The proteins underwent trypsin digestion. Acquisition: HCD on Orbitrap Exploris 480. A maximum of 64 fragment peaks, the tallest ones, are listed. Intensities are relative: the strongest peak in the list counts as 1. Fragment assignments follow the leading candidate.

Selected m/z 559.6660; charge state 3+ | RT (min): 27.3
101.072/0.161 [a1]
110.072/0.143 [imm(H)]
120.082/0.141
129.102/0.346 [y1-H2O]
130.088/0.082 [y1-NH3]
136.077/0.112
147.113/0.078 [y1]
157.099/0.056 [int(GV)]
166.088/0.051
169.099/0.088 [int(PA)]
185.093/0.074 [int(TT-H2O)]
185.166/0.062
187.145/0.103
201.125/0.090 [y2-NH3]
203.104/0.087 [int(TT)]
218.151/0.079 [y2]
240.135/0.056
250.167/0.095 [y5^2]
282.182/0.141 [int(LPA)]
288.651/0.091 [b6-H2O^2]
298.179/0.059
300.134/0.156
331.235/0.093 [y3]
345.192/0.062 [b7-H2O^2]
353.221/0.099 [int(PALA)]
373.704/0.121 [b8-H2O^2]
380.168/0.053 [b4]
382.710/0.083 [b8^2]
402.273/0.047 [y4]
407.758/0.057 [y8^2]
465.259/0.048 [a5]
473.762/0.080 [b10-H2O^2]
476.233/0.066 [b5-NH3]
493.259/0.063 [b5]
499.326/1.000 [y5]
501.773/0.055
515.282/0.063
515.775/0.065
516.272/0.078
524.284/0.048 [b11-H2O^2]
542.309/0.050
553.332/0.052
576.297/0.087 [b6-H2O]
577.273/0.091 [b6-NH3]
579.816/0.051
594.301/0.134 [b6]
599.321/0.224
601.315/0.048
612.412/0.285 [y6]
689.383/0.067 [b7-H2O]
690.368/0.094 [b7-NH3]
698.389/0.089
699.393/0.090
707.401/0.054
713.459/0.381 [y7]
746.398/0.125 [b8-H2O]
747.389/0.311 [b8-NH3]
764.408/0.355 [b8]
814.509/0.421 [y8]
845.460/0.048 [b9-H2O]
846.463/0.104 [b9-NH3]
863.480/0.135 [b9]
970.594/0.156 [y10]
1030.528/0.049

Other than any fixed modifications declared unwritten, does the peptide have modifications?
Modifications to report: none.

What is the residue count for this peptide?
Number of residues: 17.

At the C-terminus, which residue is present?
Lysine, K.

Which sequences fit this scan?
QGGHLTIGVTTLPALAK (99%)